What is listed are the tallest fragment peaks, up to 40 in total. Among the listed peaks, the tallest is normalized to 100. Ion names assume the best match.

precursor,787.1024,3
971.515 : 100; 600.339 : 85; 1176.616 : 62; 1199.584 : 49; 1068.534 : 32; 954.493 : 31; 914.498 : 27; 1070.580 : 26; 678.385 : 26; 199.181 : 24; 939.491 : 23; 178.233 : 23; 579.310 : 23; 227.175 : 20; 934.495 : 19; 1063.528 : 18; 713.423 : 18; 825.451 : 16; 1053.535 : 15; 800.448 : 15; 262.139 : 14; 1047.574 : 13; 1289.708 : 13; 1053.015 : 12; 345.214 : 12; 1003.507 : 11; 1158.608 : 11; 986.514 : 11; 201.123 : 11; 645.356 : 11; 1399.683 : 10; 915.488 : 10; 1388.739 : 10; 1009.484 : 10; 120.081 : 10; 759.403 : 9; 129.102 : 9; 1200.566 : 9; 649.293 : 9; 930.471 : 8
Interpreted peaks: y1-H2O (129.102) | a2 (199.181) | internal SL (201.123) | b2 (227.175) | y3 (345.214) | y6 (600.339) | y7 (713.423) | y8 (800.448) | y9 (914.498) | b8 (934.495) | y10-NH3 (954.493) | y10 (971.515) | b9 (1047.574) | y11 (1070.580) | b10-H2O (1158.608) | b10 (1176.616) | b11 (1289.708)
Putative peptide: ILTSLDQYLELVGNSLPGTTPK [99%]
Modified residues: none; Molecular formula: C106H175N25O35; Theoretical neutral mass: 2358.2682 Da; Bonds covered: 11 of 21; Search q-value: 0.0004; Residues the ladder does not order: T3-Y8, P17-T19, T20-K22

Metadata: Protease for the digest: trypsin. Instrument used: Orbitrap Fusion Lumos. Fragmentation used: HCD.